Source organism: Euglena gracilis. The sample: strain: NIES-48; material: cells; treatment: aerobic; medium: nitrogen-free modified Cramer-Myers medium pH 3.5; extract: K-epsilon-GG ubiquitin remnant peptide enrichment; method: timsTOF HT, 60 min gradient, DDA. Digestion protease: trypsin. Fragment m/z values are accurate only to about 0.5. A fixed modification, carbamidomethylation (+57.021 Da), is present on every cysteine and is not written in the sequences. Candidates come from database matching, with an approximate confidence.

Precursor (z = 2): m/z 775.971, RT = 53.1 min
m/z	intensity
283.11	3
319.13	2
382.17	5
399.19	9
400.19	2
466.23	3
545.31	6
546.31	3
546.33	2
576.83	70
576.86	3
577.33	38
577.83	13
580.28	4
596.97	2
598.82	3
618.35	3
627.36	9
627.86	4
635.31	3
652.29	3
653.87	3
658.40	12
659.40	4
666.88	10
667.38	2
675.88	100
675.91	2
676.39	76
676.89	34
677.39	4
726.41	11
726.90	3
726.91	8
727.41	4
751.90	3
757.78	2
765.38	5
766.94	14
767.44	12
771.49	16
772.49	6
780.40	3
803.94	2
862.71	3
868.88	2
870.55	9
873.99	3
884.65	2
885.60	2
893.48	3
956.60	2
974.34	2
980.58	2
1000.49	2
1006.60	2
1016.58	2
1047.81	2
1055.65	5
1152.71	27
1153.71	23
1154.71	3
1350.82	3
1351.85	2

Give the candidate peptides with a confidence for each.
- VTPTPGQVLILLSGR (confidence 99%)

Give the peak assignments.
319.13 -> y3 +SGR, 545.31 -> y5 +LL, 658.40 -> y6 +I, 771.49 -> y7 +L, 870.55 -> y8 +V, 1055.65 -> y10 +GQ, 1152.71 -> y11 +P, 576.83 -> y11^2, 627.36 -> y12^2 +T, 1350.82 -> y13 +P, 675.88 -> y13^2, 726.41 -> y14^2 +T, 399.19 -> b4, 780.40 -> b8, 893.48 -> b9 +L, 1006.60 -> b10 +I, 980.58 -> y9-H2O, 666.88 -> y13-H2O^2, 766.94 -> prec-H2O^2, 400.19 -> b4 M+1, 546.31 -> y5 M+1, 659.40 -> y6 M+1, 772.49 -> y7 M+1, 1153.71 -> y11 M+1, 1351.85 -> y13 M+1